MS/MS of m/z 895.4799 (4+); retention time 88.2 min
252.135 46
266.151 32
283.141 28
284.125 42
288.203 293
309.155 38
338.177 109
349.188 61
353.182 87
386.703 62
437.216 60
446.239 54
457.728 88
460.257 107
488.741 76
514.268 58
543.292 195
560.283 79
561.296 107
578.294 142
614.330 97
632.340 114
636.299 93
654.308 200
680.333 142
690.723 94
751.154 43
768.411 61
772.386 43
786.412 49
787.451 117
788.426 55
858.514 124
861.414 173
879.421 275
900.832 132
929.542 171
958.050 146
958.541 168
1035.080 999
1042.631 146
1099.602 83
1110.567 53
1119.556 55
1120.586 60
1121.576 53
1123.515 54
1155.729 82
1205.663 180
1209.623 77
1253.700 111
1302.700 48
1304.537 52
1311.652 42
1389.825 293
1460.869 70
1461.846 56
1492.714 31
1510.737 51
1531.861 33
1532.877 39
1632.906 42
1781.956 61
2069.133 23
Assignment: EATPPGTPGAPPPPATAPGPGGATAAPHLLAASILADLR (fairly high)
Elemental formula: C160H256N44O49; Matched intensity: 56%; Backbone bonds with an ion: 12 of 38; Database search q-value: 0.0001; Neutral mass: 3577.890 Da
Peak annotations: 1035.080 = y22(2+) | 288.203 = y2 | 1389.825 = y13 | 879.421 = b10 | 654.308 = b7 | 861.414 = b10-18 | 929.542 = y9 | 1042.631 = y10 | 958.050 = y20(2+) | 900.832 = y29(3+) | 858.514 = y8 | 1253.700 = y27(2+) | 460.257 = internal PPPPA | 636.299 = b7-18 | 353.182 = internal TPPG | 1155.729 = y11 | 1460.869 = y14 | 437.216 = internal PGPGGA | 1510.737 = b17 | 252.135 = internal PPG | 284.125 = b3-18 | 309.155 = internal PGPG | 266.151 = internal APP | 1492.714 = b17-18 | 283.141 = internal PGGA | 2069.133 = y22

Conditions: Species of origin: Mus musculus. The study asks how the Xist-binding protein SPEN mediates gene silencing during X-chromosome loss of activity in mouse embryos and embryonic stem cells. Proteomics after GFP-trap pull-down from nuclear extracts was used to identify protein partners of SPEN's SPOC domain. Nuclear extracts from 50 million cells, sonication and Benzonase digestion, overnight GFP-trap magnetic agarose immunoprecipitation, five washes. The digesting enzyme was trypsin. MS instrument: Q Exactive HF-X | fragmentation: HCD.